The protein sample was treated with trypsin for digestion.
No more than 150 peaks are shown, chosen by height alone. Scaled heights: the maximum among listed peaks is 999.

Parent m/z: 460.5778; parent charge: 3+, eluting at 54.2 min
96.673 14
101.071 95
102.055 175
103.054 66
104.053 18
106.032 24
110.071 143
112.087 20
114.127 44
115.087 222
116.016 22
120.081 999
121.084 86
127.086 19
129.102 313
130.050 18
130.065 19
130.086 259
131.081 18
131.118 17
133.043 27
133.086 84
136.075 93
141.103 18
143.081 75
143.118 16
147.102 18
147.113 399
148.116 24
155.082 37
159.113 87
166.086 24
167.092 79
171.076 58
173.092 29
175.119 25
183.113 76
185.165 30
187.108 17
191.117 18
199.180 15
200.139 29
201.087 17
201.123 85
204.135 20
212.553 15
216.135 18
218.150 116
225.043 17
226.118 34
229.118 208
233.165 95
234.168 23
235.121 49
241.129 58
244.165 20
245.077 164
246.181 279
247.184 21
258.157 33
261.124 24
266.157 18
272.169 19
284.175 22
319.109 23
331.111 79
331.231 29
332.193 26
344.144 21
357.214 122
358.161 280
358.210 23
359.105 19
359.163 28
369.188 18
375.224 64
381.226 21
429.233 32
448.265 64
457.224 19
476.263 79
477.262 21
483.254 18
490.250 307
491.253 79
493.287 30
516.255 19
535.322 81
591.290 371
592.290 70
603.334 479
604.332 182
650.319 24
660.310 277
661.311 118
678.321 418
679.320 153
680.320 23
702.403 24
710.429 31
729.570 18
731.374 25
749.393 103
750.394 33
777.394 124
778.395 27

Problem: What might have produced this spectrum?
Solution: TRAFDSVLDEVK (confidence 0.99)

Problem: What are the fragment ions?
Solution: y1 at 147.113, y2 at 246.181, y3 at 375.224, y4 at 490.250, y5 at 603.334, y6 at 702.403, b2 at 258.157, b4 at 476.263, b5 at 591.290, b6 at 678.321, b7 at 777.394, y1-H2O at 129.102, y1-NH3 at 130.086, y3-H2O at 357.214, b2-NH3 at 241.129, b6-H2O at 660.310, a4 at 448.265, a7 at 749.393, int SV-CO at 159.113, int SV at 187.108, int LD-CO at 201.123, int LD at 229.118, int DE at 245.077, int DEV at 344.144, int LDE at 358.161, E immonium at 102.055, R-NH3 immonium at 112.087, F immonium at 120.081, F immonium M+1 at 121.084, y1 M+1 at 148.116, y2 M+1 at 247.184, int LDE M+1 at 359.163, b4 M+1 at 477.262, y4 M+1 at 491.253, b5 M+1 at 592.290, y5 M+1 at 604.332, b6-H2O M+1 at 661.311, b6 M+1 at 679.320, b6 M+2 at 680.320, a7 M+1 at 750.394, b7 M+1 at 778.395

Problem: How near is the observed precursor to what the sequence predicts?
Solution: We calculate m/z 460.5770, so the error is +1.7 ppm.

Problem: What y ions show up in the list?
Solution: y1, y2, y3, y4, y5 and y6.

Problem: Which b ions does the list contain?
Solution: b2, b4, b5, b6 and b7.